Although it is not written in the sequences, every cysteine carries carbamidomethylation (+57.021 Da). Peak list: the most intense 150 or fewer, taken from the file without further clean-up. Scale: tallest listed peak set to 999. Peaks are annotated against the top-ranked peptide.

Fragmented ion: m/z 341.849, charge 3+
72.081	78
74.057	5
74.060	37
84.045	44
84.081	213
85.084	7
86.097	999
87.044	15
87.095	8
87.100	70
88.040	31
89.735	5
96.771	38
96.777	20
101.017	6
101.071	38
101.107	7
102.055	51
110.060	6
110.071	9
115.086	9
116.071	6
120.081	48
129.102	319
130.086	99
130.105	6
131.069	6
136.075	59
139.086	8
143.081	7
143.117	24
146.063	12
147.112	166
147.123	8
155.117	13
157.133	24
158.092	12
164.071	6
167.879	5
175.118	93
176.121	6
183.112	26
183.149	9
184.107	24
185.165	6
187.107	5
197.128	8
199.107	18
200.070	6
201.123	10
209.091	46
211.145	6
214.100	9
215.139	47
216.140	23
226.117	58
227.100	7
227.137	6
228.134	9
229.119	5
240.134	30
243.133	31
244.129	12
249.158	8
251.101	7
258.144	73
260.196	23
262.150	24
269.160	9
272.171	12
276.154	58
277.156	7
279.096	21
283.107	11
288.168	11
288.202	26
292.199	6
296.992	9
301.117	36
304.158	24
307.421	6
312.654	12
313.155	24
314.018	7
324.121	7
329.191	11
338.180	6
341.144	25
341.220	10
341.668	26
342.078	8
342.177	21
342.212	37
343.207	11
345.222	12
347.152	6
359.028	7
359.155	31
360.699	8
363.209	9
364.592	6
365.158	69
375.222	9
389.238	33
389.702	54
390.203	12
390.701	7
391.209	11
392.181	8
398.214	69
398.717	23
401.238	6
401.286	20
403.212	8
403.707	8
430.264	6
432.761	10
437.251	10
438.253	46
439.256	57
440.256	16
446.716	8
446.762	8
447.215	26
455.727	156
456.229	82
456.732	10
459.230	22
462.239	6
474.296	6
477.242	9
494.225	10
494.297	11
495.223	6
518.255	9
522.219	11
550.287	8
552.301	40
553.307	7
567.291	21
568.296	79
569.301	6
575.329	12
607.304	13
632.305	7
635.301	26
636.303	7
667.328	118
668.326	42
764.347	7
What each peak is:
147.112 y1 +K
74.060 y1^2+
276.154 y2 +E
389.238 y3 +L
552.301 y4 +Y
667.328 y5 +D
398.214 y6^2+ +K
455.727 y7^2+ +D
229.119 b2 +ID
635.301 b5 +KDY
129.102 y1-H2O
130.086 y1-NH3
258.144 y2-H2O
389.702 y6-NH3^2+
447.215 y7-NH3^2+
201.123 a2
607.304 a5
215.139 LE-CO internal
243.133 LE internal
244.129 DK internal
249.158 YL-CO internal
251.101 DY-CO internal
277.156 YL internal
279.096 DY internal
359.155 DKD internal
392.181 DYL internal
522.219 DKDY internal
84.045 imm(E-H2O)
84.081 imm(K-NH3)
86.097 imm(L/I)
88.040 imm(D)
101.107 imm(K)
102.055 imm(E)
136.075 imm(Y)
85.084 imm(K-NH3) isotope
87.100 imm(L/I) isotope
130.105 y1-H2O isotope
390.203 y6-NH3^2+ isotope
390.701 y6-NH3^2+ 2nd isotope
398.717 y6^2+ isotope
456.229 y7^2+ isotope
456.732 y7^2+ 2nd isotope
553.307 y4 isotope
636.303 b5 isotope
668.326 y5 isotope
Shortlist:
#1 IDKDYLEK: secure, 99%
Calculated monoisotopic mass: 1022.5284 Da
Explained intensity: 64%
Backbone bonds with an ion: 7 of 7
Precursor neutral mass: 1022.525 Da

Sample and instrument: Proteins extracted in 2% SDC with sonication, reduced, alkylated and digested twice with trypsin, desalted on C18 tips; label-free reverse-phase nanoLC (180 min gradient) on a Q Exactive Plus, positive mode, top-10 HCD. Sample conditions: organism: Synechococcus; treatment: cyanophage infection. Protein digestion was performed with trypsin. Precursor fragmentation: HCD.